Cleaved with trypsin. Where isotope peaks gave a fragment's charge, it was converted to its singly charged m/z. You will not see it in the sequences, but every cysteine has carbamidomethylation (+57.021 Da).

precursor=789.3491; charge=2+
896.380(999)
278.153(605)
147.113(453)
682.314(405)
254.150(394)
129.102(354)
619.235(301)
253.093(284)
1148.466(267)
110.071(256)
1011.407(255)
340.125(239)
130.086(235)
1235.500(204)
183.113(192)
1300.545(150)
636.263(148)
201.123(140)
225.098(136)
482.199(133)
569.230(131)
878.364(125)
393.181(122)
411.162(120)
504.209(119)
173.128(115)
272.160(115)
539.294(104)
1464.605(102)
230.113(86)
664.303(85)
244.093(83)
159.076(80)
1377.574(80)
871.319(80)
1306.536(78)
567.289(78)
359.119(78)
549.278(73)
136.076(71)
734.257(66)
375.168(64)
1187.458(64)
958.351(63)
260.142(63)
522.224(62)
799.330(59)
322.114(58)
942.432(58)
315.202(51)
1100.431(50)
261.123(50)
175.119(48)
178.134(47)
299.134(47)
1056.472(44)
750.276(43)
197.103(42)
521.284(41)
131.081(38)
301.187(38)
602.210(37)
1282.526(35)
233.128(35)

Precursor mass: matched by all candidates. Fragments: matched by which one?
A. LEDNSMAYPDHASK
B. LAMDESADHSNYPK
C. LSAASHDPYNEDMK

Select C (LSAASHDPYNEDMK).

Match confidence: 99%
Matched peaks:
m/z 110.07: imm H
m/z 129.10: y1-H2O
m/z 130.09: y1-NH3
m/z 131.08: SA-CO internal
m/z 136.08: imm Y
m/z 147.11: y1
m/z 159.08: SA internal
m/z 173.13: a2
m/z 183.11: b2-H2O
m/z 197.10: SH-CO internal
m/z 201.12: b2
m/z 225.10: SH internal
m/z 230.11: SAA internal
m/z 233.13: PY-CO internal
m/z 244.09: NE internal
m/z 253.09: HD internal
m/z 254.15: b3-H2O
m/z 260.14: y2-H2O
m/z 261.12: PY internal
m/z 272.16: b3
m/z 278.15: y2
m/z 322.11: SHD-H2O internal
m/z 340.13: SHD internal
m/z 359.12: NED internal
m/z 375.17: y3-H2O
m/z 393.18: y3
m/z 411.16: ASHD internal
m/z 504.21: y4-H2O
m/z 522.22: y4
m/z 539.29: a6
m/z 549.28: b6-H2O
m/z 567.29: b6
m/z 619.24: y5-NH3
m/z 636.26: y5
m/z 664.30: b7-H2O
m/z 682.31: b7
m/z 750.28: PYNEDM internal
m/z 799.33: y6
m/z 878.36: y7-H2O
m/z 896.38: y7
m/z 942.43: b9
m/z 1011.41: y8
m/z 1056.47: b10
m/z 1148.47: y9
m/z 1235.50: y10
m/z 1282.53: b12-H2O
m/z 1300.55: b12
m/z 1306.54: y11
m/z 1377.57: y12
m/z 1464.61: y13